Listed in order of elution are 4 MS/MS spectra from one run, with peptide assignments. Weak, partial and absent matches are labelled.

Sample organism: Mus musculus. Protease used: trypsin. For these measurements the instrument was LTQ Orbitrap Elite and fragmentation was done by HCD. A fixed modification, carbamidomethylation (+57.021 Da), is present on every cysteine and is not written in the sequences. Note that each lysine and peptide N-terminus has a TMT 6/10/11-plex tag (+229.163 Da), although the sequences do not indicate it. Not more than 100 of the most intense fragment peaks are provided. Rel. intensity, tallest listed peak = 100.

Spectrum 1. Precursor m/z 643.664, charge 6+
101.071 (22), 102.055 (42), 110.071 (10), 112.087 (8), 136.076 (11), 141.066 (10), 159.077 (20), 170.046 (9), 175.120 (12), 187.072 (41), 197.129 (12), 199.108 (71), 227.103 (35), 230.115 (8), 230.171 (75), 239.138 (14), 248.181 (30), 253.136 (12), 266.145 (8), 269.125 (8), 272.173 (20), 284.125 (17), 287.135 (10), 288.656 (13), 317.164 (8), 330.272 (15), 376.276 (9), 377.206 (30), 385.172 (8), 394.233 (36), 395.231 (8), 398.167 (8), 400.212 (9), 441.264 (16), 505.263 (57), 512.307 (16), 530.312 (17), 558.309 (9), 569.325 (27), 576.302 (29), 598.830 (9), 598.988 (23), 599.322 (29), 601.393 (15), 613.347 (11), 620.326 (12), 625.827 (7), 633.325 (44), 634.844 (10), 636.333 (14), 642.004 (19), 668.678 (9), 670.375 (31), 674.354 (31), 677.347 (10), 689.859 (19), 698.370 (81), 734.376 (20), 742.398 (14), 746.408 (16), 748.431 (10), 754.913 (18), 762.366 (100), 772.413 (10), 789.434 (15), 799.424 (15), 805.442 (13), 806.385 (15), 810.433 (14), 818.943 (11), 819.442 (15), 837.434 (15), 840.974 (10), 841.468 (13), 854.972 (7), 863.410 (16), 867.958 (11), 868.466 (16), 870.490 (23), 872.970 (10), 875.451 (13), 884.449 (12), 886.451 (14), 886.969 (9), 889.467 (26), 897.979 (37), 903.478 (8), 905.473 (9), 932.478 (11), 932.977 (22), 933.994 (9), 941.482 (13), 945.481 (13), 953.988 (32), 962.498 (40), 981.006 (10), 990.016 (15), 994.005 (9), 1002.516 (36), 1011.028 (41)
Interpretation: M(ox)QAGEIGEM(ox)KDGVPEGTQLQAHRNPTYRPR
Probability: 99%
Explained intensity: 70%
Backbone bonds with an ion: 18 of 29
Observed mass: 3855.940 Da
Stretches of unproven order: E8-V13, G16-T17, Q20-A21, H22-R23, P25-R28
Fragment assignments:
ion	m/z
y1	175.12
y2	272.17
y6	789.43
y7	903.48
y9^2+	598.83
y11^2+	698.37
y12^2+	754.91
y13^2+	818.94
y15^2+	897.98
y15^3+	598.99
y16^2+	962.50
y16^3+	642.00
y17^2+	1011.03
y17^3+	674.35
b1	377.21
b2	505.26
b3	576.30
b4	633.33
b5	762.37
b6	875.45
b7	932.48
y6-NH3	772.41
y7-NH3	886.45
y10-NH3^2+	625.83
y11-NH3^2+	689.86
y12-NH3^2+	746.41
y13-NH3^2+	810.43
y15-NH3^2+	889.47
y16-NH3^2+	953.99
y17-NH3^2+	1002.52
b2-CH4SO	441.26
b3-CH4SO	512.31
b4-CH4SO	569.33
a5	734.38
int. GT-H2O	141.07
int. GT	159.08
int. GE	187.07
int. VP	197.13
int. PT	199.11
int. PE	227.10
int. TQ	230.12
int. GTQ-H2O	269.13
int. PEG	284.13
int. GTQ	287.14
int. PEGT	385.17
int. KDG	530.31
int. M(ox)KD	620.33
int. M(ox)KDG	677.35
immonium Q	101.07
immonium E	102.06
immonium H	110.07
immonium R-NH3	112.09
immonium Y	136.08
intact tag	230.17
y15^3+ iso1	599.32
y13^2+ iso1	819.44

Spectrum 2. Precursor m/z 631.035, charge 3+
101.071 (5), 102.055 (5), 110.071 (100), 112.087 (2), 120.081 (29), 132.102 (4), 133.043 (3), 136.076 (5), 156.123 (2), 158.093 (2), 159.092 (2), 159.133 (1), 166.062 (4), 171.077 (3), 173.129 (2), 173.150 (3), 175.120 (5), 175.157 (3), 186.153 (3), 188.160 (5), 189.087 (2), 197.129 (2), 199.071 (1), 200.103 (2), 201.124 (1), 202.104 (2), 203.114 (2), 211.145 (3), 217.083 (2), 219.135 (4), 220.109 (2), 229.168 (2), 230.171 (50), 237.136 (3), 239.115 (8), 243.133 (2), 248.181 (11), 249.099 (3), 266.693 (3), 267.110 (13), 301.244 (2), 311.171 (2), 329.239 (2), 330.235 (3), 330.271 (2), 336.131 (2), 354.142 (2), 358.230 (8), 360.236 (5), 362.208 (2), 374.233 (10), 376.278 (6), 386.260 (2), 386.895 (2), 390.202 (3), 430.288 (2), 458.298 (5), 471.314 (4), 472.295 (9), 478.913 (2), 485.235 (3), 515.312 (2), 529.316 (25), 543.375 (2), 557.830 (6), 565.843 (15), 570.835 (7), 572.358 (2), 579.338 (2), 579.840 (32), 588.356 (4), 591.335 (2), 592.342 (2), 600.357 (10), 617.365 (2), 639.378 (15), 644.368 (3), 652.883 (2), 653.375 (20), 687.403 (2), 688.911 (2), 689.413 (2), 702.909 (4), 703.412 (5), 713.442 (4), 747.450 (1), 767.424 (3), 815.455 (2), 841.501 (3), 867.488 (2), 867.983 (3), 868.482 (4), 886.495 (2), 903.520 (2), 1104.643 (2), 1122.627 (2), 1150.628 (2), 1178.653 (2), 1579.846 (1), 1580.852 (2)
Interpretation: QIEIQFAQGDRK
Probability: 75%
Other possibilities: another sequence or form - 25%
Observed mass: 1890.083 Da
Fragment assignments:
ion	m/z
y1	376.28
y2^2+	266.69
y6	903.52
y8	1178.65
b1	358.23
b2	471.31
b3	600.36
b4	713.44
b5	841.50
y4-NH3	687.40
y5-NH3	815.46
y6-NH3	886.50
a1	330.24
a3	572.36
immonium Q	101.07
immonium E	102.06
immonium R-NH3	112.09
immonium F	120.08
intact tag	230.17

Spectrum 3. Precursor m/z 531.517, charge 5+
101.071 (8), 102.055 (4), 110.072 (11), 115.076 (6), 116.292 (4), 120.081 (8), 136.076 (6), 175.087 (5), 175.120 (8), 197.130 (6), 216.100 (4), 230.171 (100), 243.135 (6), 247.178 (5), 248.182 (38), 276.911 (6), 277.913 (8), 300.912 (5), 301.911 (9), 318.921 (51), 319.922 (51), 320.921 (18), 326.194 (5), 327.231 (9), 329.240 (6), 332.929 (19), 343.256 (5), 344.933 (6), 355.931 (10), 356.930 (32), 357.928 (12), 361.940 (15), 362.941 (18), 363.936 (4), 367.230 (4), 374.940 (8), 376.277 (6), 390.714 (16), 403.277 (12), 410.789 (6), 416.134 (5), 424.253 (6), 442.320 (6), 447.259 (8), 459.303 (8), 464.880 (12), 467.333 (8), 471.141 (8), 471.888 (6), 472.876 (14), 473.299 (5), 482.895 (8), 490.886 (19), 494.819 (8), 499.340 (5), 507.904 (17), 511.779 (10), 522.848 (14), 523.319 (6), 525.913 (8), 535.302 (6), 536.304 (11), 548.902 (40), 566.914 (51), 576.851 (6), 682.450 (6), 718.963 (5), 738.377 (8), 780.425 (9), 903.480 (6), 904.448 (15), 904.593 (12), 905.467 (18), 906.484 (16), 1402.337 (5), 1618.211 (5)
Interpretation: HGVQELEIELQSQLSKK
Probability: 90%
Explained intensity: 23%
Backbone bonds with an ion: 10 of 16
Observed mass: 2652.549 Da
Stretches of unproven order: I8-Q13, S15-K16
Fragment assignments:
ion	m/z
y1	376.28
y3^2+	410.79
y4^2+	467.33
b1	367.23
b2	424.25
b3	523.32
b4^2+	326.19
b5	780.43
b5^2+	390.71
b6^2+	447.26
b7^2+	511.78
y5-NH3^2+	522.85
immonium Q	101.07
immonium E	102.06
immonium H	110.07
intact tag	230.17

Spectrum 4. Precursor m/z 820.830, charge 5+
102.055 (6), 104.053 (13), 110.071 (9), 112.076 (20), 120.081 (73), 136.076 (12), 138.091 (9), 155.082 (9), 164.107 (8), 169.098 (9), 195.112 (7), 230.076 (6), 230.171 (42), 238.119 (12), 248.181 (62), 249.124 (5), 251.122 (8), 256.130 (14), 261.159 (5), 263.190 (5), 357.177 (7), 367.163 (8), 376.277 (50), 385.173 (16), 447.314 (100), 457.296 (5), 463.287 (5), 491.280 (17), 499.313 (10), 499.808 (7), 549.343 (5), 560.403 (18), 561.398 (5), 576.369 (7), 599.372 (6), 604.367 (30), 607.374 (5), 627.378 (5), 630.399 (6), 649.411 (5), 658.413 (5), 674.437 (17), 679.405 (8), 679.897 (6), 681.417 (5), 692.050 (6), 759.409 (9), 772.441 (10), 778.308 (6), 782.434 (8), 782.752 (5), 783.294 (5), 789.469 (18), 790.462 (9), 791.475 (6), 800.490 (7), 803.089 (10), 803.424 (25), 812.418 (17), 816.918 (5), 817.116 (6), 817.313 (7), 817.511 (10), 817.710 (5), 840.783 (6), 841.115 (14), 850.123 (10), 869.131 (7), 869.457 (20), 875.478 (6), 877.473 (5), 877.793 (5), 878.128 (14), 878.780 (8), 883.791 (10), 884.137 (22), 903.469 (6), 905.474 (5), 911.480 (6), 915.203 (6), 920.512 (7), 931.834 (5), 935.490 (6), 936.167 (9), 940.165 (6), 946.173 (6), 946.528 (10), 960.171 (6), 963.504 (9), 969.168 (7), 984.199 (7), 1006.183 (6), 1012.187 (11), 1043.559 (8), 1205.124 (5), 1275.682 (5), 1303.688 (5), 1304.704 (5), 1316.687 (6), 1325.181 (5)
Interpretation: GGFLPPEEIKERFDSNCITPGTEFMDNLAK
Probability: 90%
Explained intensity: 46%
Backbone bonds with an ion: 12 of 29
Observed mass: 4099.114 Da
Stretches of unproven order: G1-F3, P5-D14, S15-C17, P20-F24
Fragment assignments:
ion	m/z
y1	376.28
y2	447.31
y3	560.40
y4	674.44
y5	789.47
y6	920.51
b3	491.28
b4	604.37
b14^3+	692.05
b17^3+	812.42
b18^3+	850.12
b19^2+	1325.18
b19^3+	883.79
y5-NH3	772.44
y6-NH3	903.47
b19-NH3^2+	1316.69
a3	463.29
a4	576.37
int. TPG-H2O	238.12
int. TPG	256.13
int. TPGT	357.18
int. PGTE	385.17
immonium E	102.06
immonium M	104.05
immonium F	120.08
intact tag	230.17